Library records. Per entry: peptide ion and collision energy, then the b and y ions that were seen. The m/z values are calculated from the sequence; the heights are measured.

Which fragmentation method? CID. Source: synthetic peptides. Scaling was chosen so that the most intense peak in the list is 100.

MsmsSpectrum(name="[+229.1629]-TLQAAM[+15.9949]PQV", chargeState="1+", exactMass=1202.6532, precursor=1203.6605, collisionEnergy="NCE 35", mz_array=[861.470,714.435,643.398,572.361,1086.582,444.302,873.450,760.366,958.523], intensity_array=[100.0,50.0,19.0,16.0,14.0,4.0,2.0,1.0,1.0], assignment=["b6","b5","b4","b3","b8","b2","y8","y7","b7"])

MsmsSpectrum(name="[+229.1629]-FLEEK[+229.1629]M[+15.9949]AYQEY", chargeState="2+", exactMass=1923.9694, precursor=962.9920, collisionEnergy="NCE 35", mz_array=[872.455,807.934,743.904,619.365,662.373,748.408,1105.666,1177.576,626.854,1306.619,377.239,553.337,490.323,1486.802,602.246,1323.738,1435.661,1548.745,439.182,1252.701,774.876], intensity_array=[100.0,48.0,20.0,15.0,13.0,13.0,8.0,8.0,7.0,7.0,6.0,6.0,5.0,5.0,3.0,3.0,3.0,3.0,2.0,2.0,1.0], assignment=["b10++","b9++","b8++","b3","b7++","b4","b5","y7","b6++","y8","b1","b5++","b2","b8","y4","b7","y9","y10","y3","b6","y10++"])

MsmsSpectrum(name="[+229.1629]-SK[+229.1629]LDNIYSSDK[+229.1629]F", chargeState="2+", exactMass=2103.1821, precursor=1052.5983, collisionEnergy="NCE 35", mz_array=[902.571,523.344,1581.852,1202.625,975.498,1016.614,970.059,791.430,812.435,787.544,1129.698,674.460,725.403,1292.761,1088.583,638.371,646.884,1317.652,894.501,1430.736,601.816,733.916,565.353,659.330,690.400,1379.793,488.253,544.795,1466.826,1787.994,317.202], intensity_array=[100.0,65.0,61.0,60.0,41.0,40.0,36.0,23.0,23.0,16.0,14.0,13.0,13.0,13.0,11.0,9.0,9.0,8.0,7.0,7.0,5.0,5.0,4.0,4.0,4.0,4.0,2.0,2.0,2.0,2.0,1.0], assignment=["b4","y2","b10","y8","y6","b5","b11++","b10++","y5","b3","b6","b2","y4","b7","y7","y3","b7++","y9","y11++","y10","y8++","b9++","b6++","y9++","b8++","b8","y6++","y7++","b9","y11","b1"])

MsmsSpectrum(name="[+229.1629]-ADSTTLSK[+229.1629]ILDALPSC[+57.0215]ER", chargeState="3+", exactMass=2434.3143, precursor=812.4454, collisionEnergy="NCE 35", mz_array=[802.469,832.398,894.530,837.988,631.871,1010.551,688.414,648.277,744.956,1131.109,416.234,947.425,1060.509,761.361,1068.064,705.362,916.511,1173.593,765.929,604.314,301.207,474.216,818.446,865.987,416.703,905.478,967.035,986.572,503.266,551.224,587.300,943.056,1066.587,530.758,304.162,464.192,1375.820], intensity_array=[100.0,99.0,51.5,49.5,42.6,37.6,34.6,31.7,28.7,23.8,19.8,18.8,16.8,11.9,9.9,8.9,7.9,7.9,6.9,5.9,4.9,4.9,4.9,4.9,4.0,4.0,4.0,4.0,3.0,3.0,3.0,3.0,3.0,2.0,1.0,1.0,1.0], assignment=["b11++","y7","b13++","b12++","b8++","y16++","b9++","y5","b10++","b17++","b2","y8","y9","y6","y17++","b5","y14++","y10","y11++","b4","b1","y8++","b6","y13++","y7++","b7","y15++","b15++","b3","y4","y10++","b14++","b16++","y9++","y2","y3","b9"])

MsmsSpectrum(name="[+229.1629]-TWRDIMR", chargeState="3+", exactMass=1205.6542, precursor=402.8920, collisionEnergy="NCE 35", mz_array=[534.270,394.716,516.779,517.297,419.243,337.203,175.119,306.159,451.258,331.218,345.689,438.729,673.398,876.451,901.509], intensity_array=[100.0,75.0,69.0,64.0,39.0,36.0,29.0,26.0,24.0,15.0,7.0,6.0,6.0,2.0,2.0], assignment=["y4","b4++","b6++","b2","y3","b3++","y1","y2","b5++","b1","y5++","y6++","b3","y6","b5"])

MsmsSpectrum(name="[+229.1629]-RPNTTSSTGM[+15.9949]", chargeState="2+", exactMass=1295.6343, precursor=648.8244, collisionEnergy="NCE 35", mz_array=[566.301,537.791,386.271,599.234,911.378,1131.596,223.075,443.751,487.267,498.186,597.367,886.494,973.526,400.235,698.415,799.462], intensity_array=[100.0,33.3,27.8,27.8,22.2,22.2,11.1,11.1,11.1,11.1,11.1,11.1,11.1,5.6,5.6,5.6], assignment=["b9++","b8++","b1","y6","y9","b9","y2","b6++","b7++","y5","b3","b6","b7","b5++","b4","b5"])

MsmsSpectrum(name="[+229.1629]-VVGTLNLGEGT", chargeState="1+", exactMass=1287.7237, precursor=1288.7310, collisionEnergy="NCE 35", mz_array=[1112.651,813.503,926.587,1169.673,983.609,699.460,586.376,428.307,485.328,960.500,861.431], intensity_array=[100.0,84.0,82.0,39.0,34.0,32.0,26.0,14.0,9.0,8.0,2.0], assignment=["b9","b6","b7","b10","b8","b5","b4","b2","b3","y10","y9"])

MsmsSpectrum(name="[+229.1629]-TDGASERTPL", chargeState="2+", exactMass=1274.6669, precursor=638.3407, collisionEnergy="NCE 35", mz_array=[446.245,830.437,473.743,524.267,790.378,486.303,572.793,574.303,945.464,229.155,661.335,331.218,503.266,946.479,615.346,702.378,773.415,1047.527,330.202], intensity_array=[100.0,96.0,64.0,30.0,28.0,21.0,21.0,14.0,12.0,10.0,10.0,9.0,7.0,7.0,5.0,5.0,5.0,5.0,3.0], assignment=["b2","y8","b7++","b8++","b6","y4","b9++","b4","y9","y2","b5","b1","b3","b7","y5","y6","y7","b8","y3"])

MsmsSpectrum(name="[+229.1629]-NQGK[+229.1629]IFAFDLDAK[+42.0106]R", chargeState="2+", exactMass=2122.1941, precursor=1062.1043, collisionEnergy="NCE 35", mz_array=[644.373,1479.836,416.262,1707.947,999.635,854.477,886.551,740.422,1124.573,890.501,977.505,1146.703,1217.741,1237.658,975.048,759.400,906.468,1364.809,1949.090,826.472,889.996,1651.937,472.272,531.289,682.908,797.961,1592.920,1779.995,344.213,609.374,796.964,1594.915,345.224,1778.984,529.293,489.256], intensity_array=[100.0,95.0,71.0,50.0,46.0,37.0,31.0,26.0,23.0,21.0,21.0,20.0,19.0,18.0,17.0,13.0,13.0,12.0,10.0,9.0,8.0,7.0,5.0,5.0,5.0,5.0,5.0,5.0,4.0,4.0,4.0,4.0,3.0,3.0,2.0,1.0], assignment=["y5","b9","y3","b11","b5","b11++","b4","b9++","y9","y13++","y8","b6","b7","y10","b13++","y6","y7","b8","b13","y12++","b12++","y12","b2","y4","b8++","y11++","b10","y13","b1","b7++","b10++","y11","y2","b12","b3","y8++"])